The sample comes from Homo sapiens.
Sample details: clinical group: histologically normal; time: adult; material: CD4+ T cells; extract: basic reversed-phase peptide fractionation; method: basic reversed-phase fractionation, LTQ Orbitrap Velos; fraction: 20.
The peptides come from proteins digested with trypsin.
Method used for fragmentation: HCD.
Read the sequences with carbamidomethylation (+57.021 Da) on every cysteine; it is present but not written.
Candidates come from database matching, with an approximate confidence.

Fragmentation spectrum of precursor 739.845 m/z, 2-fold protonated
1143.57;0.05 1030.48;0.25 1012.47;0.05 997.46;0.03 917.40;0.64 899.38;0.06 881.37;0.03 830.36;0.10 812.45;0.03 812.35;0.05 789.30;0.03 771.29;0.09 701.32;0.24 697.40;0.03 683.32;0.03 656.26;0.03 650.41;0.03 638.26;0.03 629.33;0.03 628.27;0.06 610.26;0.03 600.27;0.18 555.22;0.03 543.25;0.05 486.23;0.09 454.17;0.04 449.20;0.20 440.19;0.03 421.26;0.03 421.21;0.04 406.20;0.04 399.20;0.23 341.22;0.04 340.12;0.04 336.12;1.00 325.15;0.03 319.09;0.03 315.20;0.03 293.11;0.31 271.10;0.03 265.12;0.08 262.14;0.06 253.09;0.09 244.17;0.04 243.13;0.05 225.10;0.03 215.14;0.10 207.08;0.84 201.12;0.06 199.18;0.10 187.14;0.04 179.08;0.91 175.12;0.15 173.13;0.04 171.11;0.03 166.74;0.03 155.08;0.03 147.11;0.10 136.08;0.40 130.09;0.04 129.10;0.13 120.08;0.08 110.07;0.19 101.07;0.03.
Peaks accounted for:
- 147.11: y1
- 262.14: y2
- 399.20: y3
- 486.23: y4
- 543.25: y5
- 600.27: y6
- 701.32: y7
- 830.36: y8
- 917.40: y9
- 1030.48: y10
- 1143.57: y11
- 207.08: b1
- 336.12: b2
- 449.20: b3
- 129.10: y1-18
- 130.09: y1-17
- 683.32: y7-18
- 812.35: y8-18
- 899.38: y9-18
- 1012.47: y10-18
- 179.08: a1
- 421.21: a3
- 173.13: int(IS-28)
- 201.12: int(IS)
- 215.14: int(EL-28)
- 225.10: int(SH)
- 243.13: int(EL)
- 253.09: int(HD)
- 340.12: int(SHD)
- 110.07: H immonium
- 136.08: Y immonium
Candidate: (+43.01)-YELISETGGSHDK
Probability correct: 99%
PTMs: carbamylation on the N-terminus; Chemical formula: C62H95N17O25; Share of listed intensity explained: 79%; Backbone bonds with an ion: 12 of 12; Precursor neutral mass: 1477.675 Da